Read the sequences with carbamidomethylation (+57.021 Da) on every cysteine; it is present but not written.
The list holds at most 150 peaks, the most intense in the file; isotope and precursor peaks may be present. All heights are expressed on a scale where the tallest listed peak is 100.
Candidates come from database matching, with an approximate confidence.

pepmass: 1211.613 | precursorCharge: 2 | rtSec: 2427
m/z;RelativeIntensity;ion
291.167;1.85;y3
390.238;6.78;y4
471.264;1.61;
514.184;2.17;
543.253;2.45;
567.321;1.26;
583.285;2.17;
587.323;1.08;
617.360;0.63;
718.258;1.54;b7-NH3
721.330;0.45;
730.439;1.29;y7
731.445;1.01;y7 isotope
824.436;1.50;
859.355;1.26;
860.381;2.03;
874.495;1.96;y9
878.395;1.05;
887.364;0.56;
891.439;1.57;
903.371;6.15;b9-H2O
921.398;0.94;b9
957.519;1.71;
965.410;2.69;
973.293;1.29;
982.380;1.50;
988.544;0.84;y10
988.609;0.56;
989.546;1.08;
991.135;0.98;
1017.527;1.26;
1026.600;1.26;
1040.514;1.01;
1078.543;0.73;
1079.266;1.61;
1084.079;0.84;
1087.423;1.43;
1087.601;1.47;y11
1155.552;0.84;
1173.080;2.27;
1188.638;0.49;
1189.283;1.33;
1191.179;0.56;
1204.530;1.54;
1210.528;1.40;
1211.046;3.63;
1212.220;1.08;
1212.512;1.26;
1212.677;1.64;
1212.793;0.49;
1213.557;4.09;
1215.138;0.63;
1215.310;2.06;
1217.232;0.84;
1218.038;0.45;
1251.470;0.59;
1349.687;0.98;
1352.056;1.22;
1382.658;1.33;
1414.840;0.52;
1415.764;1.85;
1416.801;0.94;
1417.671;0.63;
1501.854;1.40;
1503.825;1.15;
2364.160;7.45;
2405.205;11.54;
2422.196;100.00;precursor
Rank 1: FGTAENDSVSDIVVNGSQVIVGSK
ID confidence: tentative
Observed mass: 2421.211 Da

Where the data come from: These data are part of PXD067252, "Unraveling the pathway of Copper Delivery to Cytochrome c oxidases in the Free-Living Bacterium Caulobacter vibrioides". The sample derives from Caulobacter vibrioides NA1000. Sample conditions: strain: NA1000; material: whole cells. Digested with trypsin. MS instrument: timsTOF Pro.